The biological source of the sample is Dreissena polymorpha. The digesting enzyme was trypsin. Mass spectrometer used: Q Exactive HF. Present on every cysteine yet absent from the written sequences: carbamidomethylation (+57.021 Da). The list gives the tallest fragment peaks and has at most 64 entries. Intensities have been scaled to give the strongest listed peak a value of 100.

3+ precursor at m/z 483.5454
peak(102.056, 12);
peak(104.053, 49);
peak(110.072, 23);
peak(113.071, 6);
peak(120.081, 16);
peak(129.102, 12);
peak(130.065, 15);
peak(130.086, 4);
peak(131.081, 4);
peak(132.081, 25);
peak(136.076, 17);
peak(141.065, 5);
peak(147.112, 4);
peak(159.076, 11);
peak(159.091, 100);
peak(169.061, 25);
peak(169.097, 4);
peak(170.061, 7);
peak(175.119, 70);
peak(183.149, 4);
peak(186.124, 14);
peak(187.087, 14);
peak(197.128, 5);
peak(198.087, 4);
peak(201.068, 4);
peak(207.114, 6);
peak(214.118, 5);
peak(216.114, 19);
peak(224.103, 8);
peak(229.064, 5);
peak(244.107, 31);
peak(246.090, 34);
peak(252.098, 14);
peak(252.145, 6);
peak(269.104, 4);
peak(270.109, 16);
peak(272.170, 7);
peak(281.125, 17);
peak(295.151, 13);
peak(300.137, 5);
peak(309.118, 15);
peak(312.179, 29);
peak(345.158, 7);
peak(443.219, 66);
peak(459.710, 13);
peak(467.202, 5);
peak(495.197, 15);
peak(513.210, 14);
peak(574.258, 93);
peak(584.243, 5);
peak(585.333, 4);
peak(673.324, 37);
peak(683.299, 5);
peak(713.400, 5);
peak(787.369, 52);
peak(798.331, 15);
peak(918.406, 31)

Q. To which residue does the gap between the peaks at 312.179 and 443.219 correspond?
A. A residue mass of 131.040, that of methionine (M), matches the observed gap of 131.040.

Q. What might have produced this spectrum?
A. EGTGWMNVMMHR, 99%

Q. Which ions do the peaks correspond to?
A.
102.056	a1
104.053	immonium M
110.072	immonium H
159.076	a2
159.091	immonium W
169.061	b2-H2O
175.119	y1
186.124	internal NV-CO
214.118	internal NV
216.114	internal GW-CO
244.107	internal GW
246.090	internal MN
269.104	internal MH
270.109	b3-H2O
295.151	y2-NH3
312.179	y2
345.158	internal TGW
443.219	y3
459.710	y7²⁺
513.210	b5-H2O
574.258	y4
673.324	y5
787.369	y6
918.406	y7

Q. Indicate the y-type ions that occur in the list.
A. y1, y2, y3, y4, y5, y6 and y7.

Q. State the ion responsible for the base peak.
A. The ion immonium W gives the peak at m/z 159.091; it corresponds to the immonium ion of tryptophan.

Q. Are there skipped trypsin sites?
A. The peptide contains none.